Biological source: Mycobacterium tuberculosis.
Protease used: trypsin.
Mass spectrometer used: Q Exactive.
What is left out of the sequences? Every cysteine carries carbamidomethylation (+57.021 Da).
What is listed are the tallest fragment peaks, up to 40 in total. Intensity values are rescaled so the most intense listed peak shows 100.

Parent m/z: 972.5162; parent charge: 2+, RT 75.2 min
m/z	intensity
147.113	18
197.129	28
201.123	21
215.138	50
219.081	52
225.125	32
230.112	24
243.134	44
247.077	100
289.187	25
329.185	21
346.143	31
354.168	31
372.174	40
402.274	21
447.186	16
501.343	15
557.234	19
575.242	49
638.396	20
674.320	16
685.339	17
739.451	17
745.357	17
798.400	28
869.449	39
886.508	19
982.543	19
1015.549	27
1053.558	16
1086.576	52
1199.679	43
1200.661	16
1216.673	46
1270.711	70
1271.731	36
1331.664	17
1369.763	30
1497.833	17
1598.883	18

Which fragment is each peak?
- y1 +K, 147.113
- y3 +AA, 289.187
- y4 +I, 402.274
- y5 +V, 501.343
- y6 +H, 638.396
- y7 +T, 739.451
- y8 +F, 886.508
- y9 +E, 1015.549
- y10 +A, 1086.576
- y11 +L, 1199.679
- y12 +A, 1270.711
- y13 +V, 1369.763
- y15 +GA, 1497.833
- y16 +T, 1598.883
- b2 +DM, 247.077
- b3 +V, 346.143
- b4 +T, 447.186
- b6 +GA, 575.242
- b7 +V, 674.320
- b8 +A, 745.357
- y2-NH3, 201.123
- b6-H2O, 557.234
- a2, 219.081
- internal TGA, 230.112

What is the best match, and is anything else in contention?
DMVTGAVALAEFTHVIAAK (0.99)

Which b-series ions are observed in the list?
b2, b3, b4, b6, b7 and b8.

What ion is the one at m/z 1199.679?
m/z 1199.679 is due to y11, that is, the last 11 residues (LAEFTHVIAAK), charge 1+.

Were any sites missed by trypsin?
None.

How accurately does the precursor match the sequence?
Calculation gives m/z 972.5166, hence an error of -0.4 ppm.